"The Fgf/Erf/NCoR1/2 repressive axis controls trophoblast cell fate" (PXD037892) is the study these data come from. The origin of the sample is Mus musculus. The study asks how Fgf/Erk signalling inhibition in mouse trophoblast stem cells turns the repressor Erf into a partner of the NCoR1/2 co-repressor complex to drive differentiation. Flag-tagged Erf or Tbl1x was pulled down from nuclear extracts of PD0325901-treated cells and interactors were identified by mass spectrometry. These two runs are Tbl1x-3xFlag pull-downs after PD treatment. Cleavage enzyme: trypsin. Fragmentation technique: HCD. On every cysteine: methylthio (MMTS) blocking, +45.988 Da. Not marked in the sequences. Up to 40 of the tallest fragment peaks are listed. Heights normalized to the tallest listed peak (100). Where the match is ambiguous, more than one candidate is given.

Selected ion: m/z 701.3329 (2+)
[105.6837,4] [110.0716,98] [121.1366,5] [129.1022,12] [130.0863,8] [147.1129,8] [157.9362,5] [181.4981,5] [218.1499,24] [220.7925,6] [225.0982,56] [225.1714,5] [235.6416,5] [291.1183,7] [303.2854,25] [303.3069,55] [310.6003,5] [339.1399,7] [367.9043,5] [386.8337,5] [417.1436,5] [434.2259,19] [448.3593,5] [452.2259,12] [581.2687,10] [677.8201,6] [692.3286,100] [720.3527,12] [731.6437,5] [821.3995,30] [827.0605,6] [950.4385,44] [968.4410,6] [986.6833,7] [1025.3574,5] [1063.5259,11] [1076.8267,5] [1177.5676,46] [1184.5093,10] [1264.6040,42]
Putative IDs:
  HSNLETSAQSEAK [99%]
Mass error: -1.4 ppm
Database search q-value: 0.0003
From protein: Huntingtin-interacting protein 1 (Hip1, Q8VD75)
Taxon: Mus musculus
Termini: one end was not made by the enzyme
Order not fixed by the main ion series: S7-Q9, S10-E11
Peak identities: imm(H) 110.0716, y1-H2O 129.1022, y1-NH3 130.0863, y1 147.1129, y2 218.1499, b2 225.0982, b3 339.1399, y4 434.2259, b4 452.2259, b5 581.2687, parent-H2O++ 692.3286, y7 720.3527, y8 821.3995, y9 950.4385, b9 968.4410, y10 1063.5259, y11 1177.5676, b11 1184.5093, y12 1264.6040